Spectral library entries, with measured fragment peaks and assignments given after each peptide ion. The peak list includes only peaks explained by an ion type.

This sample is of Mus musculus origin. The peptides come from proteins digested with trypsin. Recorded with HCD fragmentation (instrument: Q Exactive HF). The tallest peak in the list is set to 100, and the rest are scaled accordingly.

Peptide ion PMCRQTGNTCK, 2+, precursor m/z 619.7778
129.1024 90 y1-H2O+
130.0865 54 y1-NH3+
147.1128 85 y1+
201.1056 34 a2+
229.0998 12 b2+
230.1136 70 QT internal
250.1219 62 y2+
351.1703 27 y3+
444.6946 32 b8++
486.2131 30 b9-H2O++
488.2071 12 b4+
495.2182 24 b9++
537.7193 14 b10-H2O++
571.2468 15 y10++
610.7690 57 precursor-H2O++
611.2647 100 precursor-NH3++
616.2700 12 b5+
717.3184 14 b6+
774.3383 18 b7+
888.3821 63 b8+
961.4308 30 a9+
989.4313 28 b9+
993.4303 15 y9-NH3+
1064.4398 24 a10+
1092.4409 30 b10+
1124.4689 15 y10-NH3+
1141.4966 19 y10+
Reliability: secure, 99%